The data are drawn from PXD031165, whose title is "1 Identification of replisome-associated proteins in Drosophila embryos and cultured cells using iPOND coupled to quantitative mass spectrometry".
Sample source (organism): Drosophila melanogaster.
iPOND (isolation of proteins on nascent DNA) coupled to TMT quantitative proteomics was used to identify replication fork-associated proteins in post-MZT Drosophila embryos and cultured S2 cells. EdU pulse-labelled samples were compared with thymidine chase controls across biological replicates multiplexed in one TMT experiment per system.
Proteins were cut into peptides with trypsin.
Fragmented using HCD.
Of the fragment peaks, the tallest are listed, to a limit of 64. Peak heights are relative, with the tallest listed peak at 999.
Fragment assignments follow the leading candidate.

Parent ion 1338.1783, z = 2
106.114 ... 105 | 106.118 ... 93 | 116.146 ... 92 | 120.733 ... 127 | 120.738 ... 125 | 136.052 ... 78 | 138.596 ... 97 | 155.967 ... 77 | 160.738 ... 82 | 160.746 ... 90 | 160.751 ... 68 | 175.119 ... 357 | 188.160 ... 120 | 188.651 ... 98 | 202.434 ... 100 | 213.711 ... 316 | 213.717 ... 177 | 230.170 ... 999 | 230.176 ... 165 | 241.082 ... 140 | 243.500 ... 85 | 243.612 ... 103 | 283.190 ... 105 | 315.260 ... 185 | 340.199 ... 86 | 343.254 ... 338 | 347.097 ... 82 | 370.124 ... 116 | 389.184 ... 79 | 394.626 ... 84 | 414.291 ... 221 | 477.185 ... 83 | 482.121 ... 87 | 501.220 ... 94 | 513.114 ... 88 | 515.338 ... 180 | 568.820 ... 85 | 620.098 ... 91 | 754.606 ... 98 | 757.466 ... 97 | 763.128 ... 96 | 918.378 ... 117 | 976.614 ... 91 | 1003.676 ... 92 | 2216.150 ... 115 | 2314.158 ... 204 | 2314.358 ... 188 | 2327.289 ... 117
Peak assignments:
y_1	175.119
cleaved tag	230.170
a_1	315.260
b_1	343.254
b_2	414.291
b_3	515.338
b_5	757.466
Interpretation: [TMT6plex]-IATLEEELEEEQSNSEVLLDR, probability 90%
Modified residues: a TMT 6/10/11-plex tag on the N-terminus